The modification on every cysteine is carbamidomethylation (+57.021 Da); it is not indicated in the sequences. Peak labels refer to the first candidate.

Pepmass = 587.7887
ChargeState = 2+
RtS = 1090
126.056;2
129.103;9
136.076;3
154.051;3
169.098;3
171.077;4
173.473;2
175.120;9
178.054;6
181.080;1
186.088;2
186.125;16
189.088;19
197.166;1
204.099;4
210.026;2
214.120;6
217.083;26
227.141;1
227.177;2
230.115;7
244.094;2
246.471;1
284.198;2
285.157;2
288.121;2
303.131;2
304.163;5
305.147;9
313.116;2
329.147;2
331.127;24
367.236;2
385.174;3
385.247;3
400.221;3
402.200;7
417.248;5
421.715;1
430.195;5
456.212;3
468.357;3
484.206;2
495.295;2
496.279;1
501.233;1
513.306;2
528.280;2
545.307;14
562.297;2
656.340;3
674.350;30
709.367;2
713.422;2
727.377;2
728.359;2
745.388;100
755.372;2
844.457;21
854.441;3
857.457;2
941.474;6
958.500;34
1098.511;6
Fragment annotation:
  175.120 y1 +R
  304.163 y2 +E
  417.248 y3 +L
  545.307 y4 +Q
  674.350 y5 +E
  745.388 y6 +A
  844.457 y7 +V
  958.500 y8 +N
  217.083 b2 +SE
  331.127 b3 +N
  430.195 b4 +V
  501.233 b5 +A
  400.221 y3-NH3
  528.280 y4-NH3
  656.340 y5-H2O
  727.377 y6-H2O
  728.359 y6-NH3
  941.474 y8-NH3
  313.116 b3-H2O
  484.206 b5-NH3
  189.088 a2
  303.131 a3
  402.200 a4
  186.125 NV-CO internal
  214.120 NV internal
  244.094 EN internal
  285.157 NVA internal
  329.147 AEQ internal
Peptide call: SENVAEQLER
Confidence: very strong, 99%
Runners-up: -
Mods: none | Chemical formula: C47H79N15O20 | Monoisotopic mass: 1173.5626 Da | Explained intensity: 77% | Bonds covered: 8 of 9 | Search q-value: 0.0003 | Organism: Kuenenia stuttgartiensis | Precursor neutral mass: 1173.563 Da | Residues the ladder does not order: S1-E2

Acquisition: This one is from Candidatus Kuenenia stuttgartensis. Sample conditions: run type: fraction series; strain: CSTR1; material: cell extract; extract: size exclusion fraction F4 (0.5 mL); fraction: F4. Proteins were subjected to digestion with trypsin. Acquisition details: instrument Orbitrap Fusion, fragmentation HCD.